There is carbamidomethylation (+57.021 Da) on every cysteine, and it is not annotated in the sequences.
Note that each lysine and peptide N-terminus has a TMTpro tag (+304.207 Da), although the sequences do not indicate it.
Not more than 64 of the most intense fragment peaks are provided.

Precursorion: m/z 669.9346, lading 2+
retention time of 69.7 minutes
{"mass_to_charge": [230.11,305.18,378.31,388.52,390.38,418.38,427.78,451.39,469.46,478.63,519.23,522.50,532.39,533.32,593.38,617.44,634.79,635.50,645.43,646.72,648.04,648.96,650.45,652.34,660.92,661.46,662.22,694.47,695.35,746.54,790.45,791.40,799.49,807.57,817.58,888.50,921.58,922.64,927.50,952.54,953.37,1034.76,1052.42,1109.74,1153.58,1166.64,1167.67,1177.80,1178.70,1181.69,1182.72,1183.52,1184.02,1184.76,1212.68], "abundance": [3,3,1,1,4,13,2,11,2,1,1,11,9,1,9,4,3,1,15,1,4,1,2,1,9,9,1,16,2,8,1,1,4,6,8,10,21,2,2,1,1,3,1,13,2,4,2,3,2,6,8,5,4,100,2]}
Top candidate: LNTLAAK
Est. probability: 65%
Also possible: LNLTAAK [25%]; IQTVAAK [5%]
Fragment matches, taking the likeliest candidate: a1 = 390.38 | b1 = 418.38 | y1 = 451.39 | y2 = 522.50 | b2 = 532.39 | b2 13C = 533.32 | y3 = 593.38 | parent-H2O²⁺ = 660.92 | b4 = 746.54 | b5-H2O = 799.49 | y5 = 807.57 | b5 = 817.58 | b6 = 888.50 | y6 = 921.58 | y6 13C = 922.64

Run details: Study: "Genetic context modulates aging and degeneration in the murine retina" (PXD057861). The sample was prepared from Mus musculus. The sample: material: retina; mixed conditions: nine mouse strains at 4, 12 and 18 months, both sexes, plus pooled carrier channel. The digesting enzyme was trypsin. Peptides were fragmented with CID and the spectra were recorded on Orbitrap Eclipse. MS2 resolution: low (0.5 m/z tolerance).